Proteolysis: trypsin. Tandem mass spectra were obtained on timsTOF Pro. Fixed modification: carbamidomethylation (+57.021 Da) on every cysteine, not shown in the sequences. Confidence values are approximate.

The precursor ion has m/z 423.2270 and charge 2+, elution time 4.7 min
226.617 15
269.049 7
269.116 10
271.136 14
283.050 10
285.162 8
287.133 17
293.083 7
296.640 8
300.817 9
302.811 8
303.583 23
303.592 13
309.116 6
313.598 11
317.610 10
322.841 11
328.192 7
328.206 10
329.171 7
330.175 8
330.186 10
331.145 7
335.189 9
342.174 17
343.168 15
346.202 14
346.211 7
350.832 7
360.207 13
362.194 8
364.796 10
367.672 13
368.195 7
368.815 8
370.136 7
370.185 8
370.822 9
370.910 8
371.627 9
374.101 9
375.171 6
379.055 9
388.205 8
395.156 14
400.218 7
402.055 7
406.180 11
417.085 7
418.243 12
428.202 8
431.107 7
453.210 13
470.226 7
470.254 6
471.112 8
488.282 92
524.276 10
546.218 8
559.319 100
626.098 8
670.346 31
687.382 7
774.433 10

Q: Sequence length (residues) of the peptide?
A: 9 residues long.

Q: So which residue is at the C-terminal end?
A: Lysine (K)

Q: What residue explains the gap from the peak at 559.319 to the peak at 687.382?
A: Delta = 128.063; match: glutamine (Q) (residue mass 128.059).

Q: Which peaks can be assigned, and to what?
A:
559.32 → y6
488.28 → y5
670.35 → y7-NH3
342.17 → internal QAAA
287.13 → b3
687.38 → y7
400.22 → y4-NH3
346.21 → y3

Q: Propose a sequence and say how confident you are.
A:
1) ASQAAAQAK (0.98)

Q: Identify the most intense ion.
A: Ion y6 is the peak at m/z 559.319: the last 6 residues (AAAQAK), charge 1+.

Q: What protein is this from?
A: Uncharacterized protein (CCNA_03297, A0A0H3CCY1), residues 25 to 33.